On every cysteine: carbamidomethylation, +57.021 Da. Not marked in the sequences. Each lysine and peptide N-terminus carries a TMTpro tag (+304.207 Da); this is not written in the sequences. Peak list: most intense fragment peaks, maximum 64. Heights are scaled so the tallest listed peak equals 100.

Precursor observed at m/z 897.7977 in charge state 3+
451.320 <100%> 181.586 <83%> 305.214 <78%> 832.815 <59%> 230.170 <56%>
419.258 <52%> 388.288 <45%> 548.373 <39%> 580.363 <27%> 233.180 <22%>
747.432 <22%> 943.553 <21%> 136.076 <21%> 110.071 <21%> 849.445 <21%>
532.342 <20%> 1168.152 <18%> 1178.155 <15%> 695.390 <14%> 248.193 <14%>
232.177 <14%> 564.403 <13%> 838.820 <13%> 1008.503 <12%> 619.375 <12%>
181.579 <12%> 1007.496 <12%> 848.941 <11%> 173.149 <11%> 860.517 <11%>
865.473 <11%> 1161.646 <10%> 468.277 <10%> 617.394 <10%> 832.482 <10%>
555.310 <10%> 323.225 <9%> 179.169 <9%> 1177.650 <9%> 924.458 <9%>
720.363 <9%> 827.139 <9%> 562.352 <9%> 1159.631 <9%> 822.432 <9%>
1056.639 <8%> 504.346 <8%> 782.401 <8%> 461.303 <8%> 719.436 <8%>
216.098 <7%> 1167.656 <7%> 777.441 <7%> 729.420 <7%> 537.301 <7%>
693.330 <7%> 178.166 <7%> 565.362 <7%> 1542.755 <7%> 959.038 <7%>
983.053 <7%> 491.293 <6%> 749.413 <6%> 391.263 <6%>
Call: NISQIT[Phospho]IKT[Phospho]NDDEK - 0.99
PTMs: phosphorylation on T6 and phosphorylation on T9
Monoisotopic mass: 2690.3751 Da
Mass error: -1.4 ppm
Backbone bonds with an ion: 9 of 13
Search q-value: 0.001
Protein: CCAAT-box DNA binding protein subunit B (PF3D7_0618000, C6KT20)
Residues: 442-455
Neutral mass: 2690.371 Da
Residues whose order the peaks leave open: T6-T9, N10-D11
Fragment assignments: intact tag (305.214); a1 (391.263); b1 (419.258); y1 (451.320); a2 (504.346); b2 (532.342); y2-H2O (562.352); y2 (580.363); b3 (619.375); y3 (695.390); a4 (719.436); b4-H2O (729.420); b4 (747.432); b5 (860.517); y5 (924.458); b6-H3PO4 (943.553); y6-H3PO4 (1007.496); y6-H3PO4 isotope (1008.503); b7-H3PO4 (1056.639)

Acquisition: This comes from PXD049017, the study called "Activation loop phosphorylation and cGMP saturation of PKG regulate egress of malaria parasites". The analysed material came from Plasmodium falciparum 3D7. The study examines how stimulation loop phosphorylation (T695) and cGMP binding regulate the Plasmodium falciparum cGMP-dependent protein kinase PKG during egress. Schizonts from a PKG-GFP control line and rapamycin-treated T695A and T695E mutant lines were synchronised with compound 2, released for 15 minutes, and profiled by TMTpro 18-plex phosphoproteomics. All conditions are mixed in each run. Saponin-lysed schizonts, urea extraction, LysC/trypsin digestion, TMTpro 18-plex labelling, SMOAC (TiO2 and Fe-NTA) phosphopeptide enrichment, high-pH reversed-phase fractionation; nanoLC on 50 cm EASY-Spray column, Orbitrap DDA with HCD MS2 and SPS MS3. Digested with trypsin. MS2 spectra: HCD, acquired on Orbitrap Eclipse.